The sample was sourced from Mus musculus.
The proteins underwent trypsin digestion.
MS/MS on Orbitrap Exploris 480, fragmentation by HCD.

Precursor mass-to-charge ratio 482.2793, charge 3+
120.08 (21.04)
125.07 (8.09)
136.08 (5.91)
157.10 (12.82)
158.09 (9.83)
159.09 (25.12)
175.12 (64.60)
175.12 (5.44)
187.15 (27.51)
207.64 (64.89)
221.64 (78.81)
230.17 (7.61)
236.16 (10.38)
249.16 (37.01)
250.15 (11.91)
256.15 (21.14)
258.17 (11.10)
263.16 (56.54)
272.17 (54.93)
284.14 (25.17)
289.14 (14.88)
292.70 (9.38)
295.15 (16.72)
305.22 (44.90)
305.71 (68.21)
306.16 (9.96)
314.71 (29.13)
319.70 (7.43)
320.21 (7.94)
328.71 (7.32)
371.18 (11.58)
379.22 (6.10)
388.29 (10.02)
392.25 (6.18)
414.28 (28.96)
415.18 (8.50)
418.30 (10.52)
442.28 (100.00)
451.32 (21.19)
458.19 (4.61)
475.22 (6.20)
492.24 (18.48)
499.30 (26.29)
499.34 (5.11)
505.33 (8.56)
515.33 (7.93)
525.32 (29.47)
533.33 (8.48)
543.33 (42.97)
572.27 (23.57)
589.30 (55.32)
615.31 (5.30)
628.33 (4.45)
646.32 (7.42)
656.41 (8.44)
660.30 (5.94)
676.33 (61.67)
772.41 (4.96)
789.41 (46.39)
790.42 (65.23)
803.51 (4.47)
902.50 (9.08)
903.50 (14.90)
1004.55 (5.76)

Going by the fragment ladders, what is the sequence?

Precursor record: m/z 482.2793 | charge 3+ | neutral mass 1443.816 Da.

The y ladder begins at 19.018 (water plus a proton) and is read from the C-terminus:
y1 175.12: +156.10 = R
y2 306.16: +131.04 = M
y3 492.24: +186.08 = W
y4 589.30: +97.06 = P
y5 676.33: +87.03 = S
y6 789.41: +113.08 = L/I
y7 902.50: +113.09 = L/I
What is left from the last y ion to MH+: 542.32 = maybe H + T, after taking off the terminal +304.21; order not shown

Take a proton (1.007) as the start and read the b series from the N-terminus:
b1 442.28: +441.27 = H with the terminal +304.21
b2 543.33: +101.05 = T
b3 656.41: +113.08 = L/I

The peptide assignment is (+304.21)-HTILSPWMR, for which the calculated mass is 1443.798 Da. Note that the steps do not separate L from I.

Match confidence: firm
Labelled peaks:
y1-17: 158.09
imm. W: 159.09
y1: 175.12
b1(2+): 221.64
int PW-28: 256.15
b2-18(2+): 263.16
b2(2+): 272.17
int PW: 284.14
y2-17: 289.14
y4(2+): 295.15
tag ion: 305.22
y2: 306.16
b3-18(2+): 319.70
b3(2+): 328.71
int SPW: 371.18
a1: 414.28
int PWM: 415.18
b1: 442.28
y3-17: 475.22
y3: 492.24
a2: 515.33
b2-18: 525.32
b2: 543.33
y4-17: 572.27
y4: 589.30
b3: 656.41
y5: 676.33
y6: 789.41
y7: 902.50